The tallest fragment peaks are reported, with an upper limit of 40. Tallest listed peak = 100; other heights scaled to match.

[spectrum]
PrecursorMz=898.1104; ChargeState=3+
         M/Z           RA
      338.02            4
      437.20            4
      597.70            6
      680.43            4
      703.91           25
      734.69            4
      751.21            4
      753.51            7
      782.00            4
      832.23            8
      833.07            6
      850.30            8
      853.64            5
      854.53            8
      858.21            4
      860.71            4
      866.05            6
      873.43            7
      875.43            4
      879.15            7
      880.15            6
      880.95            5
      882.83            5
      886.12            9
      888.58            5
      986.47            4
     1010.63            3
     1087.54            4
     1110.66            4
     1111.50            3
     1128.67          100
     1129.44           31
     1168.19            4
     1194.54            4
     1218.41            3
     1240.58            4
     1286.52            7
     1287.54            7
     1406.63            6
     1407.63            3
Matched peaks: 680.43 -> y5 | 751.21 -> y6 +A | 1194.54 -> y11 | 597.70 -> y11^2 | 1406.63 -> y13 +PD | 703.91 -> y13^2 | 753.51 -> y14^2 +V | 1128.67 -> y21^2 | 338.02 -> b3 +SSY | 437.20 -> b4 +V | 873.43 -> b8 | 986.47 -> b9 +L | 1286.52 -> b12 +SNV | 1287.54 -> b12 iso1 | 1407.63 -> y13 iso1
Likeliest peptide: SSYVPPEILSNVPDPGAM[Oxidation]AAATWFR
Match confidence: probable
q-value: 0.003; Protein: 3,4-dihydroxy-2-butanone kinase (KP509_04G100300, A0A8T2UVN3); Protein positions: 553-577; Taxon: Ceratopteris richardii; Observed mass: 2691.309 Da; Stretches of unproven order: S1-Y3, P5-I8, S10-N11, P13-D14, P15-A19, A21-R25

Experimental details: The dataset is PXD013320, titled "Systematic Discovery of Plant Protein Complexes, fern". In terms of species, the sample is from Ceratopteris richardii. Sample details: run type: fraction series; material: frond extract; extract: native extract, size exclusion chromatography. Peptides were produced with trypsin as the protease. The instrument used was Orbitrap Fusion. Expect fragment mass errors of up to 0.5 m/z.